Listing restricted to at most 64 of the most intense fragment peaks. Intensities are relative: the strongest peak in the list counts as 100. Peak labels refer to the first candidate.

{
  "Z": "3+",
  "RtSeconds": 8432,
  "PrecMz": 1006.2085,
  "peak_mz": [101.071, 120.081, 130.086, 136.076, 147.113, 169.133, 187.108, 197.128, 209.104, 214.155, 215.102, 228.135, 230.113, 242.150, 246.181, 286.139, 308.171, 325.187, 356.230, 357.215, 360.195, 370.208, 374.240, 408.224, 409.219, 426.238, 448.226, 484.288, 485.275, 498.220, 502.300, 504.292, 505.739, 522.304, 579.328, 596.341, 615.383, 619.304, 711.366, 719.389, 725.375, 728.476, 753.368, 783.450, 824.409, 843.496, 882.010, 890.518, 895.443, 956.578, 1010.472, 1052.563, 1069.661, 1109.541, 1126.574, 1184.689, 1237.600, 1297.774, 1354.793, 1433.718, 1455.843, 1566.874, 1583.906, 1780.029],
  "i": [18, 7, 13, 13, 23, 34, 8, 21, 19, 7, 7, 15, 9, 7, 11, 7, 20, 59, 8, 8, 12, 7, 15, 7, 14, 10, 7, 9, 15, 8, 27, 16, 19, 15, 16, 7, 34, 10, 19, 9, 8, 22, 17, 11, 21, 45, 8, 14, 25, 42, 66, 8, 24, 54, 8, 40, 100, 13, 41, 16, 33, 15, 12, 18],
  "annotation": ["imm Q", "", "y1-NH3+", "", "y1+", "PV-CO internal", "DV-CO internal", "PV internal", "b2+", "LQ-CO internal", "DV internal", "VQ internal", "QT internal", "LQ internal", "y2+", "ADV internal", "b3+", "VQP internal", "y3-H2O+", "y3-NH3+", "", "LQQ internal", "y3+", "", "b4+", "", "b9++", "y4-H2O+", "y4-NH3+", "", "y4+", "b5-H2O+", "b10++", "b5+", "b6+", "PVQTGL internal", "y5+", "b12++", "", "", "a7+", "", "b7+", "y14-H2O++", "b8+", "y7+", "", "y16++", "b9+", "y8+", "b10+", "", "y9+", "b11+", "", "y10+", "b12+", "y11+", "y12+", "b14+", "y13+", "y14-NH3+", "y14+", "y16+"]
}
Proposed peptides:
1) AHVTLGC[Propionamide]AADVQPVQTGLDLLDILQQVK: 0.90
Modifications: propionamide on C7
Elemental formula: C132H222N36O42S
Error: -0.9 ppm
Share of listed intensity explained: 89%
Cleavages seen: 24 of 27
Source protein: 2',3'-cyclic-nucleotide 3'-phosphodiesterase (Cnp, P16330)
Protein positions: 328-355
Precursor neutral mass: 3015.604 Da

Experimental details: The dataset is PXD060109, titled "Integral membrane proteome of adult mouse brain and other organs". The origin of the sample is Mus musculus. Experimental condition: genotype: wild type; material: forebrain; extract: integral membrane fraction (carbonate-extracted); time: adult. Digestion: trypsin.